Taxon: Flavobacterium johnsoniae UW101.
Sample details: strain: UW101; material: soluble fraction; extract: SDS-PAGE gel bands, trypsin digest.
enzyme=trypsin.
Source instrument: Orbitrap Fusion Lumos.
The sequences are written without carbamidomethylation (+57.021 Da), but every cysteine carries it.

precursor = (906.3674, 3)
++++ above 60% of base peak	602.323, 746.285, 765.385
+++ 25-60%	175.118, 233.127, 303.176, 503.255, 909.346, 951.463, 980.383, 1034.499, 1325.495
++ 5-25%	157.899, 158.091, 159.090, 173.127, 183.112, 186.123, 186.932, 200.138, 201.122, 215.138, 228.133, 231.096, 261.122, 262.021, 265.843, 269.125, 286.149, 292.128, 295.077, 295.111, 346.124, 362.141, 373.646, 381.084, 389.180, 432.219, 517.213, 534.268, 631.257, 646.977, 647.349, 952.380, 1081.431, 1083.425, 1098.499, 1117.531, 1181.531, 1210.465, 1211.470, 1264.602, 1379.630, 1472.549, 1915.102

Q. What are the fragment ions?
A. 175.118: y1 +R; 303.176: y2 +Q; 432.219: y3 +E; 503.255: y4 +A; 602.323: y5 +V; 765.385: y6 +Y; 951.463: y7 +W; 1098.499: y8 +M[+15.9949]; 517.213: b4; 631.257: b5 +N; 746.285: b6 +D; 373.646: b6^2+; 909.346: b7 +Y; 980.383: b8 +A; 1081.431: b9 +T; 1210.465: b10 +E; 1325.495: b11 +D; 158.091: y1-17; 286.149: y2-17; 1034.499: y8-64; 1181.531: y9-64; 231.096: int(TE); 295.077: int(M[+15.9949]M[+15.9949]); 295.111: int(FM[+15.9949]); 346.124: int(TED); 159.090: immonium W; 1211.470: b10 iso1

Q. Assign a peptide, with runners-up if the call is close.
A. CRAENDYATEDFM[+15.9949]M[+15.9949]WYVAEQR (0.99)

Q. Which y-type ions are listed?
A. y1, y2, y3, y4, y5, y6, y7 and y8.

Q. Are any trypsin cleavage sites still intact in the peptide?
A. Yes; the enzyme missed 1, after R2.